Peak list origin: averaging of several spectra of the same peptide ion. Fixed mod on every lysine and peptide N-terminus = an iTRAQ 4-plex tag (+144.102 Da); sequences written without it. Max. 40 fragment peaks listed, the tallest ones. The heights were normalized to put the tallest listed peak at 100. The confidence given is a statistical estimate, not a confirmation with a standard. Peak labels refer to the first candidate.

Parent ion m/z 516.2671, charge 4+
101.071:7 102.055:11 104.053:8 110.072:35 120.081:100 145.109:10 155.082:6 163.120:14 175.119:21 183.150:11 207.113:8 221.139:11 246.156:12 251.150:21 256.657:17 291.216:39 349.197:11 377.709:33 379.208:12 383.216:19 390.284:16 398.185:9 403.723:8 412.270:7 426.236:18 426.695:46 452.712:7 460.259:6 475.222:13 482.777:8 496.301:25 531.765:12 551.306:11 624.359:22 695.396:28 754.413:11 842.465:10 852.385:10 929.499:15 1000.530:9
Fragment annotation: Q immonium 101.071, H immonium 110.072, F immonium 120.081, whole tag 145.109, GP internal 155.082, y1 175.119, b3-H3PO4²⁺ 221.139, y2 246.156, LH internal 251.150, b4-H3PO4²⁺ 256.657, b6-H3PO4²⁺ 349.197, b7-H3PO4²⁺ 377.709, QLH internal 379.208, y3 383.216, b6²⁺ 398.185, b8-H3PO4²⁺ 426.236, b7²⁺ 426.695, FAQL internal 460.259, b8²⁺ 475.222, b9-H3PO4²⁺ 482.777, y4 496.301, b9²⁺ 531.765, y5 624.359, y6 695.396, b7-H3PO4 754.413, y7 842.465, b7 852.385, y8 929.499, y9 1000.530
Putative peptide: RAS(+79.97)AANGPLASFAQLHAR, 0.99
Mods: phosphorylation on S3; Formula: C83[13C]3H141N29[15N]O27P; Theoretical neutral mass: 2061.0391 Da; Bond coverage: 12 of 17; Source protein: Sesquipedalian-1 (Pheta1, Q8BH49); Location: 181-198; Species: Mus musculus; Residues whose order the peaks leave open: R1-N6

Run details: The analysed material came from Mus musculus. The fragments were produced by HCD.